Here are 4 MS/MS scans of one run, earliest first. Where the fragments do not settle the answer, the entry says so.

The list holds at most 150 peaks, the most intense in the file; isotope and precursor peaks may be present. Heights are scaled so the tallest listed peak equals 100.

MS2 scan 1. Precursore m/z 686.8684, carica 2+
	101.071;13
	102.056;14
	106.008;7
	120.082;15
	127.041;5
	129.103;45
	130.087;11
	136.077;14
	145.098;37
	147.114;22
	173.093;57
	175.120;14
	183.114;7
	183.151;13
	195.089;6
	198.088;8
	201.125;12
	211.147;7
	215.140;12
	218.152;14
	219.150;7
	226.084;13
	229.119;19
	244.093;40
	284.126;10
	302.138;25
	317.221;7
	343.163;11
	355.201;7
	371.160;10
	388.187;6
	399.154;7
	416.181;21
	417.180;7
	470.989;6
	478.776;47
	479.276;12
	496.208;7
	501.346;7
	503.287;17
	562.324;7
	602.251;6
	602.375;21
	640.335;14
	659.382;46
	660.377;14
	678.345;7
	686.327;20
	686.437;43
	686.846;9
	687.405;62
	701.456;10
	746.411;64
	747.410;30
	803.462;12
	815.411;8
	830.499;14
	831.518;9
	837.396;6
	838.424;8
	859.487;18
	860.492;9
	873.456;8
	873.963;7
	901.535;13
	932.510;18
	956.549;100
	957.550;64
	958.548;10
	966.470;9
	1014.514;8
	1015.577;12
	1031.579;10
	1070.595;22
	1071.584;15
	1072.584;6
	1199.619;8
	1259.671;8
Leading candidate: LDENAEVTLLQK [probable]
Annotation: 129.103: y1-H2O+, 147.114: y1+, 229.119: b2+, 102.056: imm(E), 830.499: y7+, 101.071: imm(Q), 901.535: y8+, 201.125: a2+, 1015.577: y9+, 130.087: y1-NH3+, 701.456: y6+, 1259.671: y11+, 501.346: y4+, 678.345: p-NH3++
Likely interfering peptide: TAENPLSGVADVAK (2+, m/z 686.36): 173.093: b2+, 218.152: y2+, 302.138: b3+, 317.221: y3+, 416.181: b4+, 503.287: y5+, 746.411: y8+, 859.487: y9+, 956.549: y10+

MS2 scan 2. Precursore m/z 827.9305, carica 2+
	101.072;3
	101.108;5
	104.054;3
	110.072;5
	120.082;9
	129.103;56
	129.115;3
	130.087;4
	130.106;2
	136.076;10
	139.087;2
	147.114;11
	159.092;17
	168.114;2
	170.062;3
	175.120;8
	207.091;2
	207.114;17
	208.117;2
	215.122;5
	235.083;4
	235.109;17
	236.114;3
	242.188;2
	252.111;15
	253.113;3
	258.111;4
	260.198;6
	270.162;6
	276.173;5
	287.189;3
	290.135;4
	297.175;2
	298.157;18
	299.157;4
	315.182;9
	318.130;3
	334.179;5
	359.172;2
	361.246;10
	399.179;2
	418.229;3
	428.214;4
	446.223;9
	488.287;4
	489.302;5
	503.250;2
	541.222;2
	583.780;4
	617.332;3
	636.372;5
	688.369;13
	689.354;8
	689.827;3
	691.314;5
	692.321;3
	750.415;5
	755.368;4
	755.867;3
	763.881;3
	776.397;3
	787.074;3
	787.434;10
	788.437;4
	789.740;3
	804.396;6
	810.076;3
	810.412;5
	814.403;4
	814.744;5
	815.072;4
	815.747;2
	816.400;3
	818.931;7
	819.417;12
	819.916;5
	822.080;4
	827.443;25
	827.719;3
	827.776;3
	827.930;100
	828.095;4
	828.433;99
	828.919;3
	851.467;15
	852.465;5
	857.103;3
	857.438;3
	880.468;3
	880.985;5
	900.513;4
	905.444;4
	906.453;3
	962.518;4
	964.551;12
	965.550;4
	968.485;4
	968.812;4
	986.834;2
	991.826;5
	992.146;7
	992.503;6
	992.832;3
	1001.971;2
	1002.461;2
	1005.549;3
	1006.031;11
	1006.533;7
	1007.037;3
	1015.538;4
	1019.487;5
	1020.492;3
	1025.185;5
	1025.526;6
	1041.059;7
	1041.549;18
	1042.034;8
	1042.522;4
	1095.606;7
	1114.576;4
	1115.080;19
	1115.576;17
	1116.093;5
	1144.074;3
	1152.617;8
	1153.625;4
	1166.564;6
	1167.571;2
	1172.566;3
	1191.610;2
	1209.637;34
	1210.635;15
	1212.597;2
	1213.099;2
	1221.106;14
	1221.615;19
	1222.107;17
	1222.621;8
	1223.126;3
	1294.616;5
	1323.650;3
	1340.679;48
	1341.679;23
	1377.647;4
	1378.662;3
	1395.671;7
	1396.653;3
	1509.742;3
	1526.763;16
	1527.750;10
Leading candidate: unassigned
Part of the spectrum fits: AYVAGEFKPGGGSHSGRDWGKFDIVAEVVDR (4+, m/z 827.42): 175.120: y1+, 235.109: b2+, 334.179: b3+, 488.287: y4+, 787.434: y7+, 900.513: y8+, 1015.538: y9+

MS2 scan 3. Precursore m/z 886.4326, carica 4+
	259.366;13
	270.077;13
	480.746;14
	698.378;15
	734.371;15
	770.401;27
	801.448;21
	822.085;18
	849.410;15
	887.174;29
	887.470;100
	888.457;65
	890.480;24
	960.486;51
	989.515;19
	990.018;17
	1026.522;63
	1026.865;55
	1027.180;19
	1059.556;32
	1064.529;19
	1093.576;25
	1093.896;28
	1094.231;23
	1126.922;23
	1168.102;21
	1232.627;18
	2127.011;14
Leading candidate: no confident match

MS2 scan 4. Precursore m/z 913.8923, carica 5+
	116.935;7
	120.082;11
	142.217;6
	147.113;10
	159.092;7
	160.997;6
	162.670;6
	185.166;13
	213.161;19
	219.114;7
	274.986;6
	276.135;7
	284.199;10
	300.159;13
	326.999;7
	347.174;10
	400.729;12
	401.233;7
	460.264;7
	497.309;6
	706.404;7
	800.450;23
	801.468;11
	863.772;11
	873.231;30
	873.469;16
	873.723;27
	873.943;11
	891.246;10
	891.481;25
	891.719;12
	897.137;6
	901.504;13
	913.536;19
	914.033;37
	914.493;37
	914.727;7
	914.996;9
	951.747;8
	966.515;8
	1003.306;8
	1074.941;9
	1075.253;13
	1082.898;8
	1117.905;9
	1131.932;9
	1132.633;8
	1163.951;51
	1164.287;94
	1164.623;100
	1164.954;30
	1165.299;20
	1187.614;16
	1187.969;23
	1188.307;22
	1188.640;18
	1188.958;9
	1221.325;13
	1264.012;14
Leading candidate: unassigned

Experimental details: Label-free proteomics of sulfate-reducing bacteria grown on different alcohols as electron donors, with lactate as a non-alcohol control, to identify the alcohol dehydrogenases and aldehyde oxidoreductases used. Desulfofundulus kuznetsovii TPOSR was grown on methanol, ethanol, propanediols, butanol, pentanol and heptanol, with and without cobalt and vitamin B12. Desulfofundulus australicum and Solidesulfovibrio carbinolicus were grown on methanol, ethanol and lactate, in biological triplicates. Experimental condition: material: cells; genotype: wild type; treatment: electron donor: ethanol; dose: 20 mM; medium: sulfate basal medium with cobalt and vitamin B12; time: mid-exponential phase. Proteolytic enzyme: trypsin. The instrument in this experiment was Orbitrap Exploris 480; ions were fragmented by HCD.